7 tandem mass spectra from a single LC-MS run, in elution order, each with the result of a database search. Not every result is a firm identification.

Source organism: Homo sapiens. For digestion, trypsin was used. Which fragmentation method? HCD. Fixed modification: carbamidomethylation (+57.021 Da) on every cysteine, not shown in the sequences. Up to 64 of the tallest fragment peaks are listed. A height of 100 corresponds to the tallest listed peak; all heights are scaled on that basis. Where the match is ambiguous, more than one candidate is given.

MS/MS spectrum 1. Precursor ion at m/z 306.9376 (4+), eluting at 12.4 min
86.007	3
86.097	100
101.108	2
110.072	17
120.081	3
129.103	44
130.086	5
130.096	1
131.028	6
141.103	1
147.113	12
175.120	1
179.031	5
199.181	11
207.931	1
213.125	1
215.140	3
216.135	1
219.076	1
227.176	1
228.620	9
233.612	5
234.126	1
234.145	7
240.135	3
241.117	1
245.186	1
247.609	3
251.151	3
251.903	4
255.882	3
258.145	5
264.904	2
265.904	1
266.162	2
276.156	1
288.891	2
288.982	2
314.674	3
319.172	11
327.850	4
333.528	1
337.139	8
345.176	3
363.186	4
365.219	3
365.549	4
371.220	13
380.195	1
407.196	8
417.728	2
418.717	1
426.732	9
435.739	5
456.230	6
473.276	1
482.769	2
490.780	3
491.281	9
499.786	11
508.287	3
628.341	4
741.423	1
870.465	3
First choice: LLKELHKESK, secure
Matched peaks: 86.10 [imm(L/I)]; 101.11 [imm(K)]; 110.07 [imm(H)]; 129.10 [y1-H2O]; 130.09 [y1-NH3]; 147.11 [y1]; 199.18 [a2]; 216.14 [y2-H2O]; 227.18 [b2]; 234.15 [y2]; 240.14 [internal KE-H2O]; 251.15 [internal LH]; 258.15 [internal KE]; 266.16 [internal HK]; 314.67 [y5++]; 333.53 [y8+++]; 345.18 [y3-H2O]; 363.19 [y3]; 371.22 [y6++]; 380.20 [internal ELH]; 426.73 [y7-H2O++]; 435.74 [y7++]; 473.28 [y4-H2O]; 490.78 [y8-H2O++]; 491.28 [y4]; 499.79 [y8++]; 508.29 [internal KELH]; 628.34 [y5]; 741.42 [y6]; 870.47 [y7]

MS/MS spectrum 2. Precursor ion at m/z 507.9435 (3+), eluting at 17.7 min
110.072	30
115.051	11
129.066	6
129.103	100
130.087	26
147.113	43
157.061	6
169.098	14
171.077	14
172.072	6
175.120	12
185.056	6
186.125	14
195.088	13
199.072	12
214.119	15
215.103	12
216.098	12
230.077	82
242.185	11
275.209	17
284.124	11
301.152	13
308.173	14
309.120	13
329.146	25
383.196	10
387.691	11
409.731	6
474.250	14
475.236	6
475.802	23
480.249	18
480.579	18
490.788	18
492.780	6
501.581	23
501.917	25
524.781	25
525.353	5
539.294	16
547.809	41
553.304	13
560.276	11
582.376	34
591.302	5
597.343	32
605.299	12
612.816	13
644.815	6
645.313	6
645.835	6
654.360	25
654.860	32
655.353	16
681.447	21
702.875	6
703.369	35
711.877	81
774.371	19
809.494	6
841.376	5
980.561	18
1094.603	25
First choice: VN(deam)NVNGNQVGHLKK, uncertain; alternatively VNN(deam)VNGNQVGHLKK, uncertain
The doubt is over which residue is modified.
Matched peaks (best match): 110.07 [imm(H)]; 129.10 [y1-H2O]; 130.09 [y1-NH3]; 147.11 [y1]; 172.07 [internal NG]; 186.13 [internal NV-CO]; 195.09 [internal GH]; 214.12 [internal NV]; 215.10 [b2]; 230.08 [internal N(deam)N]; 242.19 [internal LK]; 275.21 [y2]; 301.15 [a3]; 308.17 [internal GHL]; 329.15 [b3]; 490.79 [y9++]; 525.35 [y4]; 539.29 [y10-NH3++]; 547.81 [y10++]; 582.38 [y5]; 597.34 [y11++]; 654.36 [y12++]; 654.86 [y12++ 13C]; 681.45 [y6]; 703.37 [y13-NH3++]; 711.88 [y13++]; 809.49 [y7]; 841.38 [b8]; 980.56 [y9]; 1094.60 [y10]

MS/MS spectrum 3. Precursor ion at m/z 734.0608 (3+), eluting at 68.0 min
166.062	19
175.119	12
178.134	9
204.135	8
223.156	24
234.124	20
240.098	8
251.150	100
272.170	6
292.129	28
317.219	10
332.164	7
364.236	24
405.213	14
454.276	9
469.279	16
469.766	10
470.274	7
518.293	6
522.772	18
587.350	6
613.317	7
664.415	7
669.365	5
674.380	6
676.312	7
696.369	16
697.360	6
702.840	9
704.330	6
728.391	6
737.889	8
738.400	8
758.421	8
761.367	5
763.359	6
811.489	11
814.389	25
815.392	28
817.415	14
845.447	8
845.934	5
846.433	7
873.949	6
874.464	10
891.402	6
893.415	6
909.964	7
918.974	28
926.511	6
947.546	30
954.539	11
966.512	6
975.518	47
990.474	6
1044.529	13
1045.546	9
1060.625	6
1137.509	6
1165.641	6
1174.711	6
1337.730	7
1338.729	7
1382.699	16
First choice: LHIFSGAHGPEKDFPLHLGK, secure
Matched peaks: 204.14 [y2]; 223.16 [a2]; 251.15 [b2]; 292.13 [internal FSG]; 317.22 [y3]; 364.24 [b3]; 405.21 [internal IFSG]; 454.28 [y4]; 664.42 [y6]; 669.37 [y12++]; 696.37 [y19+++]; 728.39 [parent-NH3+++]; 737.89 [y13++]; 811.49 [y7]; 817.42 [b15++]; 845.45 [y16++]; 873.95 [b16++]; 909.96 [y17-H2O++]; 918.97 [y17++]; 926.51 [y8]; 966.51 [y18-H2O++]; 975.52 [y18++]; 1165.64 [y10-H2O]; 1337.73 [y12]; 1338.73 [y12 13C]

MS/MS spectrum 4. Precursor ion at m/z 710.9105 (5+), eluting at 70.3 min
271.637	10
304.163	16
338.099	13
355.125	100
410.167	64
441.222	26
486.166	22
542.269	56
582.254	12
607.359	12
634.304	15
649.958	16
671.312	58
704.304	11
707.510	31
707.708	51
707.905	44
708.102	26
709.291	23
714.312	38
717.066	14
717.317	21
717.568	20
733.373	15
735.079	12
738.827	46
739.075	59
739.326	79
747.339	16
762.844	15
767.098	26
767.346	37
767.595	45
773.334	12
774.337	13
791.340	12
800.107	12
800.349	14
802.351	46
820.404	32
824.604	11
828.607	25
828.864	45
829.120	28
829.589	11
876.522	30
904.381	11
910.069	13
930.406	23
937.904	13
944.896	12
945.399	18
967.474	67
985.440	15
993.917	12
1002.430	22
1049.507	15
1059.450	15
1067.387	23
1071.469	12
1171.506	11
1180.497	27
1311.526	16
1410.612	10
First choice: (pyro)-QQDMISHDELMVHEETVKNDEEQMETHER, secure
Matched peaks: 271.64 [y4++]; 304.16 [y2]; 338.10 [b3-NH3]; 355.13 [b3]; 441.22 [y3]; 486.17 [b4]; 542.27 [y4]; 671.31 [y5]; 707.51 [parent-NH3^5]; 707.71 [parent-NH3^5 13C]; 707.91 [parent-NH3^5 13C2]; 708.10 [parent-NH3^5 13C3]; 709.29 [y11++]; 714.31 [y17+++]; 747.34 [y18+++]; 773.33 [y12++]; 774.34 [b13++]; 802.35 [y6]; 910.07 [y22+++]; 930.41 [y7]; 937.90 [y15++]; 944.90 [b16-H2O++]; 945.40 [b16-NH3++]; 993.92 [y16-NH3++]; 1002.43 [y16++]; 1059.45 [y8]; 1180.50 [b10]; 1311.53 [b11]; 1410.61 [b12]

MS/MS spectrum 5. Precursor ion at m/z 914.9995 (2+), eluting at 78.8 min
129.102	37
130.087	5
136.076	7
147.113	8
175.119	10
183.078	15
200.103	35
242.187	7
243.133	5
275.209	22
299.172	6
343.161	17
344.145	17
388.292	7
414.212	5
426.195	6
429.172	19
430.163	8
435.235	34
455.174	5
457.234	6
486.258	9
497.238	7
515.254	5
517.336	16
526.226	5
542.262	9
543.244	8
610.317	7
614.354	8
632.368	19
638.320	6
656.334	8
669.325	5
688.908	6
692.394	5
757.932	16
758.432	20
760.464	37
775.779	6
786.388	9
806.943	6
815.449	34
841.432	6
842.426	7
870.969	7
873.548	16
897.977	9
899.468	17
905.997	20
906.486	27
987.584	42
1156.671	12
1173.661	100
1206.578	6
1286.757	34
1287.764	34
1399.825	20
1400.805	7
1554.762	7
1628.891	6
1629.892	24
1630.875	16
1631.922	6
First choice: AQN(deam)DLIWNIKDELKK, secure
Matched peaks: 129.10 [y1-H2O]; 130.09 [y1-NH3]; 147.11 [y1]; 183.08 [b2-NH3]; 200.10 [b2]; 242.19 [internal IK]; 243.13 [internal EL]; 275.21 [y2]; 344.15 [internal N(deam)DL]; 388.29 [y3]; 414.21 [internal IWN]; 430.16 [b4]; 457.23 [internal N(deam)DLI]; 486.26 [internal IKDE]; 517.34 [y4]; 543.24 [b5]; 614.35 [y5-H2O]; 632.37 [y5]; 638.32 [b6-H2O]; 656.33 [b6]; 757.93 [y12++]; 758.43 [y12++ 13C]; 760.46 [y6]; 806.94 [y13-NH3++]; 815.45 [y13++]; 870.97 [y14-NH3++]; 873.55 [y7]; 906.00 [parent-H2O++]; 906.49 [parent-NH3++]; 987.58 [y8]; 1173.66 [y9]; 1286.76 [y10]; 1287.76 [y10 13C]; 1399.83 [y11]; 1554.76 [b13]; 1629.89 [y13]

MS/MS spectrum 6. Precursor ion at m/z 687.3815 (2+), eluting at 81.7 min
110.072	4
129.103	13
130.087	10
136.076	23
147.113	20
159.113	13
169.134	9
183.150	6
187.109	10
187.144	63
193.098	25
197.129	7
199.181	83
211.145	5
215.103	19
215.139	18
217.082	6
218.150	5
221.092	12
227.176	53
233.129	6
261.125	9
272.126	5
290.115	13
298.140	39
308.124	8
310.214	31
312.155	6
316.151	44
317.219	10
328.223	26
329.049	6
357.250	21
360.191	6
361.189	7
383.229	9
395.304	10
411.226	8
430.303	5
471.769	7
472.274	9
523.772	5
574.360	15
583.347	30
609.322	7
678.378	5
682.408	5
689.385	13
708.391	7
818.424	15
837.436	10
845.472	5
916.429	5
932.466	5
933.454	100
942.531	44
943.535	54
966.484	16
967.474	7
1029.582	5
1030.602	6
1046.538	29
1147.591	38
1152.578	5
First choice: ILTIN(deam)EDGSLGLK, secure
Matched peaks: 129.10 [y1-H2O]; 130.09 [y1-NH3]; 147.11 [y1]; 187.14 [internal LT-CO]; 197.13 [internal LT-H2O]; 199.18 [a2]; 215.14 [internal LT]; 227.18 [b2]; 310.21 [b3-H2O]; 317.22 [y3]; 328.22 [b3]; 430.30 [y4]; 523.77 [y10++]; 574.36 [y6]; 678.38 [parent-H2O++]; 689.39 [y7]; 818.42 [y8]; 916.43 [y9-NH3]; 933.45 [y9]; 1046.54 [y10]; 1147.59 [y11]
Probable co-eluting peptide: GYSVEEVYDLAK [z=2] - 218.15 [y2]; 221.09 [b2]; 308.12 [b3]; 609.32 [y5]; 708.39 [y6]; 837.44 [y7]; 966.48 [y8]; 1152.58 [y10]

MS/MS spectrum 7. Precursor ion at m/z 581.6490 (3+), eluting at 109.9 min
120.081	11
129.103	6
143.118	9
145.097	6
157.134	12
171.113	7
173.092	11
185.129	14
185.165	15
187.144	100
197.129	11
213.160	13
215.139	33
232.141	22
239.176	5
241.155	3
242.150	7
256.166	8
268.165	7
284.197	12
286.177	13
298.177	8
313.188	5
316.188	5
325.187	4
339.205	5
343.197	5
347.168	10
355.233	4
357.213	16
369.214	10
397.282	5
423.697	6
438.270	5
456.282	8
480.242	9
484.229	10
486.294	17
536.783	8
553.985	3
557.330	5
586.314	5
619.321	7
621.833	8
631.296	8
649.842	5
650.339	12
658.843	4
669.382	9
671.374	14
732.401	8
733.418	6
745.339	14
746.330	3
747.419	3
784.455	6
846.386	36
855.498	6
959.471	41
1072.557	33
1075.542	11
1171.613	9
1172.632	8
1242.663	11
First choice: TLTAIAVILTNFHDGR at M+1, probable
Matched peaks: 120.08 [imm(F)]; 143.12 [internal AV-CO]; 145.10 [internal TA-CO]; 157.13 [internal AI-CO]; 171.11 [internal AV]; 173.09 [internal TA]; 185.13 [internal AI]; 185.17 [internal VI-CO]; 187.14 [a2]; 197.13 [b2-H2O]; 213.16 [internal VI]; 215.14 [b2]; 232.14 [y2]; 256.17 [internal AIA]; 268.17 [internal LTA-H2O]; 284.20 [internal IAV]; 286.18 [internal LTA]; 298.18 [b3-H2O]; 316.19 [b3]; 347.17 [y3]; 355.23 [internal AIAV]; 357.21 [internal TAIA]; 369.21 [b4-H2O]; 397.28 [internal IAVI]; 423.70 [y7++]; 480.24 [y8++]; 484.23 [y4]; 536.78 [y9++]; 586.31 [y10++]; 621.83 [y11++]; 631.30 [y5]; 745.34 [y6]; 846.39 [y7]; 959.47 [y8]; 1072.56 [y9]; 1171.61 [y10]; 1242.66 [y11]